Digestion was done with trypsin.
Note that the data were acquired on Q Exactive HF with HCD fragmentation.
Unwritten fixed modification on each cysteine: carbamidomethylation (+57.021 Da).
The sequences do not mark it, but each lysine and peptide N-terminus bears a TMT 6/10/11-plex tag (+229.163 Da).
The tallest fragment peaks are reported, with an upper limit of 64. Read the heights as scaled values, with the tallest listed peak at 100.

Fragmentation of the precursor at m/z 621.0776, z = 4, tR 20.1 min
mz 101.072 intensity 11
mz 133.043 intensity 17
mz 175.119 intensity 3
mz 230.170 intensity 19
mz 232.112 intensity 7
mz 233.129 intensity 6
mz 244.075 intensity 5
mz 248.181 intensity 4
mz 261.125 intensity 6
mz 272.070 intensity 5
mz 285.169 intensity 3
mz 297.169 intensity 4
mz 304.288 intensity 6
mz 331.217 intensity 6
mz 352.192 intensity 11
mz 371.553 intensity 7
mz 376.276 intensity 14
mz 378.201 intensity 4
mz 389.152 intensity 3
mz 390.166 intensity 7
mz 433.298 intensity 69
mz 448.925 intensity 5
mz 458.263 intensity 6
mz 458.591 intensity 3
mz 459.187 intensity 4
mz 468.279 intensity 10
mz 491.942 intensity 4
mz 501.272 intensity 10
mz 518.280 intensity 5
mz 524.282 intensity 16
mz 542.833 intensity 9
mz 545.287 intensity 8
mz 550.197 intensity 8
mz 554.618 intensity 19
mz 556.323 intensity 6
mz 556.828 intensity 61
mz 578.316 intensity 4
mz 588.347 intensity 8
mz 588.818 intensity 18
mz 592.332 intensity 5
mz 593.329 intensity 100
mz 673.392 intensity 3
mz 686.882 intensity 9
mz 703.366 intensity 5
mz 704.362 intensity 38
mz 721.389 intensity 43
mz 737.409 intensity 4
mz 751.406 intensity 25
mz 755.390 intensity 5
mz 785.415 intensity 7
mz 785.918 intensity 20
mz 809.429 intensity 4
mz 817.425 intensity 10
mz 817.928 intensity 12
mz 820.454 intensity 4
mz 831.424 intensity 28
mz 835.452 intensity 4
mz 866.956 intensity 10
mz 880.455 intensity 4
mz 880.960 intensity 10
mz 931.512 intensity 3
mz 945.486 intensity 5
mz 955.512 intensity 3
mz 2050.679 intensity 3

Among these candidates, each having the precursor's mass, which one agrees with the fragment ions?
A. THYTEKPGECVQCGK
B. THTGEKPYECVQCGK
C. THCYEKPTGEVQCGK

B, which is THTGEKPYECVQCGK.

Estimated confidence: 0.99
Assignments:
* 101.072 = Q immonium
* 133.043 = C(cam) immonium
* 230.170 = tag ion
* 233.129 = int. PY-CO
* 261.125 = int. PY
* 285.169 = b3++
* 297.169 = y3++
* 331.217 = b1
* 371.553 = b6+++
* 376.276 = y1
* 378.201 = b5++
* 389.152 = int. ECV
* 390.166 = int. PYE
* 433.298 = y2
* 458.263 = b8+++
* 468.279 = b2
* 501.272 = b9+++
* 550.197 = int. PYEC
* 554.618 = b10+++
* 556.828 = b6++
* 593.329 = y3
* 686.882 = b8++
* 704.362 = y4-NH3
* 721.389 = y4
* 751.406 = b9++
* 755.390 = b5
* 820.454 = y5
* 831.424 = b10++
* 880.960 = b11++